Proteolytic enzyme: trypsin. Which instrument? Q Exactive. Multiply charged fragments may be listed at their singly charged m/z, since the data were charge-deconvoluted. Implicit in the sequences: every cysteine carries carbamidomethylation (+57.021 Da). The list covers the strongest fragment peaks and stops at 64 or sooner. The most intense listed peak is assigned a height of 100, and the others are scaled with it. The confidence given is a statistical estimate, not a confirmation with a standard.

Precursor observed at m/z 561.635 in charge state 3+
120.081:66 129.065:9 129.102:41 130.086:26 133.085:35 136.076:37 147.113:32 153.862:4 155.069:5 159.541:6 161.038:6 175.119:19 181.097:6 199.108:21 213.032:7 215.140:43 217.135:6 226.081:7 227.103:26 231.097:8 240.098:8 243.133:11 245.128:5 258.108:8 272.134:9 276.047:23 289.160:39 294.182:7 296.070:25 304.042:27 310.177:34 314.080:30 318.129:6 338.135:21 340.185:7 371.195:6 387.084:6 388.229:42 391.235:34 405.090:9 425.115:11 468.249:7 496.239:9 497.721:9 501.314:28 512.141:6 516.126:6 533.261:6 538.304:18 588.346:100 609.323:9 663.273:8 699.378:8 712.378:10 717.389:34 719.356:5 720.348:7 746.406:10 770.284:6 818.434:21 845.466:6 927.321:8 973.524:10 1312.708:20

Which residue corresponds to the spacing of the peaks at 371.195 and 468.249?
The interval measures 97.054 and matches proline (P), residue mass 97.053.

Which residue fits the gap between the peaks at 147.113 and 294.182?
Between the peaks lies a gap of 147.069, matching phenylalanine (F), for which the residue mass is 147.068.

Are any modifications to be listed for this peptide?
No, none.

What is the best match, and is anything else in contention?
- LEQPEIQVAHFPFK [99%]

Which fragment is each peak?
y1 147.113 | y2 294.182 | y3 391.235 | y4 538.304 | y6 746.406 | y7 845.466 | y8 973.524 | y11 1312.708 | b2 243.133 | b3 371.195 | b4 468.249 | y1-H2O 129.102 | y1-NH3 130.086 | y12-NH3(2+) 712.378 | a2 215.140 | int PEI 340.185 | imm F 120.081

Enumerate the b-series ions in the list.
b2, b3 and b4.